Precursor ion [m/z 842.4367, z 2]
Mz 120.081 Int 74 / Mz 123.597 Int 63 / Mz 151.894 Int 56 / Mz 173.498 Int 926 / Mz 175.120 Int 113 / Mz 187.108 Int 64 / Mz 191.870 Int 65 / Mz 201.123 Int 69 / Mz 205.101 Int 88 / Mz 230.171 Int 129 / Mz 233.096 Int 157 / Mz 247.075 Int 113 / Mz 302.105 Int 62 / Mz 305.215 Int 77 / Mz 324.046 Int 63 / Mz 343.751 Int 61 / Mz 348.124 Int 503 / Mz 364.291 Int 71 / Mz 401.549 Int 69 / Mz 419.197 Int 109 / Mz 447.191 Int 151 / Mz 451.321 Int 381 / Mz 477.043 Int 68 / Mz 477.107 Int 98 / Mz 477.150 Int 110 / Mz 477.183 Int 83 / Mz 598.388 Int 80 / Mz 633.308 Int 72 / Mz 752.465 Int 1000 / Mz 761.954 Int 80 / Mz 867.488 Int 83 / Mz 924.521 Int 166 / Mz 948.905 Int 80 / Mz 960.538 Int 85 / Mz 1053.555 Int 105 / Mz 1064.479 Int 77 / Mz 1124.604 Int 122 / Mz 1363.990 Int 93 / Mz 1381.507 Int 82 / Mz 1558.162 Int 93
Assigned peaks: y1 = 451.321, y2 = 598.388, y4 = 752.465, y5 = 867.488, y6 = 924.521, y7 = 1053.555, y8 = 1124.604, b2 = 233.096, b3 = 348.124, b4 = 447.191, a2 = 205.101, a4 = 419.197, int(MD) = 247.075, immonium F = 120.081, whole tag = 305.215
First choice: TMDVIAEGDPGFK[TMTpro] 0.99
Molecular formula: C68[13C]7H119N15[15N]2O24S
From protein: Protein FAM114A2 (Fam114a2, Q8VE88)

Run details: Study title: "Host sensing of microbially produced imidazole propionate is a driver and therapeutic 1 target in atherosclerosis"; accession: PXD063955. Species: Mus musculus. Digested with trypsin. Acquired on Orbitrap Fusion with HCD.